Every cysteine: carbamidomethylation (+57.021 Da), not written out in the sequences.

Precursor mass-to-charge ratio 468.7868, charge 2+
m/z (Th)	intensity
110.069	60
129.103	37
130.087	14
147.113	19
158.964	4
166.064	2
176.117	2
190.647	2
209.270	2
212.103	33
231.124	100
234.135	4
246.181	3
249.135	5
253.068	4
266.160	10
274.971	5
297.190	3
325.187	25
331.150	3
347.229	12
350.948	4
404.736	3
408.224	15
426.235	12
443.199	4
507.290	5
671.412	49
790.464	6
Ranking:
  KHPNITVK	99%
Modified residues: none; Mass error: +4.0 ppm; Backbone bonds with an ion: 5 of 7; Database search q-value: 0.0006; Observed mass: 935.559 Da; Residues the ladder does not order: P3-I5
Assignments:
110.07	immonium H
671.41	y6
129.10	y1-H2O
212.10	internal PN
325.19	internal PNI
147.11	y1
130.09	y1-NH3
347.23	y3
426.24	internal PNIT
266.16	b2
790.46	b7
249.14	b2-NH3
246.18	y2
404.74	y7++

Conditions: Recorded for this sample: material: cell pellet. Cleavage enzyme: trypsin. The peptides were measured on Q Exactive.